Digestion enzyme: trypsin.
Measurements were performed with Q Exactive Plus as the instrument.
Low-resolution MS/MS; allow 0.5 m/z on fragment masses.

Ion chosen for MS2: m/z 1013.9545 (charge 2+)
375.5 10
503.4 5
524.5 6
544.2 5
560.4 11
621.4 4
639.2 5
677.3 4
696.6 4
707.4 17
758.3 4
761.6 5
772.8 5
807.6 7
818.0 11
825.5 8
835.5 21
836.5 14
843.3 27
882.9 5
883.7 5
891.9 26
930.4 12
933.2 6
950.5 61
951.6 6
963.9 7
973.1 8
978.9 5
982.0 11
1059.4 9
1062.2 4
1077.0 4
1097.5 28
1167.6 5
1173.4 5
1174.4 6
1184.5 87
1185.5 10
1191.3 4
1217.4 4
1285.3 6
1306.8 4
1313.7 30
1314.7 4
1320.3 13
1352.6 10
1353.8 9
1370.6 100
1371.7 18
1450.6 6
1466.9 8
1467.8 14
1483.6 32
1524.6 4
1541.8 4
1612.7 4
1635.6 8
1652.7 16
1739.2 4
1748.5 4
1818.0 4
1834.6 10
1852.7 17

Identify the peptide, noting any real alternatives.
DELGELGESFNEM[+15.9949]GQSLR
Estimated probability: 99%
Also possible: none

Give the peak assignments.
ion	m/z
y3	375.5
y4	503.4
y5	560.4
y6	707.4
y8	950.5
y9	1097.5
y10	1184.5
y11	1313.7
y12	1370.6
y13	1483.6
y14	1612.7
y15 2+	835.5
y16 2+	891.9
b5	544.2
b8	843.3
b9	930.4
b12	1320.3
b13	1467.8
b14	1524.6
b15	1652.7
b17	1852.7
y10-NH3	1167.6
y12-H2O	1352.6
b6-H2O	639.2
b8-H2O	825.5
b10-H2O	1059.4
b11-H2O	1173.4
b11-NH3	1174.4
b13-NH3	1450.6
b15-NH3	1635.6
y8 M+1	951.6
y10 M+1	1185.5
y11 M+1	1314.7
y12 M+1	1371.7

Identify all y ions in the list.
y3, y4, y5, y6, y8, y9, y10, y11, y12, y13, y14, y15 and y16.